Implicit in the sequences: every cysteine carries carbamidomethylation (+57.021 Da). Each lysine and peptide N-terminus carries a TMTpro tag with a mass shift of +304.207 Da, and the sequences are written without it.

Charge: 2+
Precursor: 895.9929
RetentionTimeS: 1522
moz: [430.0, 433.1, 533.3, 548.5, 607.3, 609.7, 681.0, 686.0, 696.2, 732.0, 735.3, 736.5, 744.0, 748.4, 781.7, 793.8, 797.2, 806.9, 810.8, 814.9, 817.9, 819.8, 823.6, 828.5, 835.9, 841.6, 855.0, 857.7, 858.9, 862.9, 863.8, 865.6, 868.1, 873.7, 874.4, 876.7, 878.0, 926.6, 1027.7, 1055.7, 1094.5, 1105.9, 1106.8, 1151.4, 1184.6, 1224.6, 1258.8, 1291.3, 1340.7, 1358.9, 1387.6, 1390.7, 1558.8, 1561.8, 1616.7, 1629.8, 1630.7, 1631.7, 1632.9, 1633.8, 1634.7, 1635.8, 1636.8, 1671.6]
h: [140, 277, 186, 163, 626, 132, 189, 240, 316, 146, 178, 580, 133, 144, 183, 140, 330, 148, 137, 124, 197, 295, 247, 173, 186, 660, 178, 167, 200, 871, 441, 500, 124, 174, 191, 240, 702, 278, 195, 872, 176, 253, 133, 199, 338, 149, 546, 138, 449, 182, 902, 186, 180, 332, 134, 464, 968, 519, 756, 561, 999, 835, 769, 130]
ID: VEYTEEERK
Estimated probability: 0.99
Modified residues: only the fixed ones | Elemental formula: C66[13C]14H129N15[15N]4O26 | Mass error: +0.3 ppm | Bond coverage: 7 of 8 | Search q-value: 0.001 | Precursor neutral mass: 1789.971 Da | Order not fixed by the main ion series: T4-E5
Peak labels:
607.3	y2
736.5	y3
865.6	y4
548.5	y6++
1258.8	y7
1387.6	y8
533.3	b2
696.2	b3
926.6	b5
1055.7	b6
1184.6	b7
1340.7	b8

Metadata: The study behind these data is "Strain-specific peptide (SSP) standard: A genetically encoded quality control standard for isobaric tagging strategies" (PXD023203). Source species: Mus musculus. Recorded for this sample: material: liver; mixed channels: liver from 8 mouse strains (129S1/SvImJ, A/J, C57BL/6J, CAST/EiJ, NOD/ShiLtJ, NZO/HlLtJ, PWK/PhJ, WSB/EiJ). Enzymatic digestion was performed using trypsin. Note that the data were acquired on Orbitrap Eclipse with CID fragmentation. Expect fragment mass errors of up to 0.5 m/z.